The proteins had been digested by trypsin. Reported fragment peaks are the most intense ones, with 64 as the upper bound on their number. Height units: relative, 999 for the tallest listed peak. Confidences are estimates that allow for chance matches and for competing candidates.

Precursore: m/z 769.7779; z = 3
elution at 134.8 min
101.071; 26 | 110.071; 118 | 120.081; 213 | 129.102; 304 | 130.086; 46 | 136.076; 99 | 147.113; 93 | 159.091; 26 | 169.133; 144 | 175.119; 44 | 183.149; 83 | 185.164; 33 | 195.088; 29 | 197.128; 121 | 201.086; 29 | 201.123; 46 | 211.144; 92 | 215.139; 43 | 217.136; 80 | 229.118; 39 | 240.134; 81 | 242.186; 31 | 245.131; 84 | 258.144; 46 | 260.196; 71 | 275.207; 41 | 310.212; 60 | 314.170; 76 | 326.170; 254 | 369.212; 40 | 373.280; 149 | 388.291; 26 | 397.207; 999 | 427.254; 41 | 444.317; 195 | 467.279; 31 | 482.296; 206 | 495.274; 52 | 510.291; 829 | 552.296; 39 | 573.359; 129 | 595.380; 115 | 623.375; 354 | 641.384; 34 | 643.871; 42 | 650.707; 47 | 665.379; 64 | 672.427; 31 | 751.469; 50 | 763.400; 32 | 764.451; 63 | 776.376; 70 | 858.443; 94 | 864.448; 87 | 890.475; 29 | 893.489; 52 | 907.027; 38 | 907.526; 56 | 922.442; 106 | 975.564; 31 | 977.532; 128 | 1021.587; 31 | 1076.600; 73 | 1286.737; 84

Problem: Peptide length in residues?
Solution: 20 residues in total.

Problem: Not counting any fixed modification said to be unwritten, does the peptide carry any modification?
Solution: Negative.

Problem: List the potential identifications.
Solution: LMIHGLVEKPIVLTMDELKK (0.99)

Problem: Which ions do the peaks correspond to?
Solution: 110.071 is imm H, 129.102 is y1-H2O, 130.086 is y1-NH3, 147.113 is y1, 217.136 is a2, 245.131 is b2, 275.207 is y2, 388.291 is y3, 467.279 is a4, 495.274 is b4, 552.296 is b5, 643.871 is y11^2, 650.707 is y17^3, 665.379 is b6, 763.400 is y6, 764.451 is b7, 864.448 is y7, 893.489 is b8, 907.027 is y16^2, 907.526 is y16^2+i, 975.564 is y17^2, 977.532 is y8, 1021.587 is b9, 1076.600 is y9, 1286.737 is y11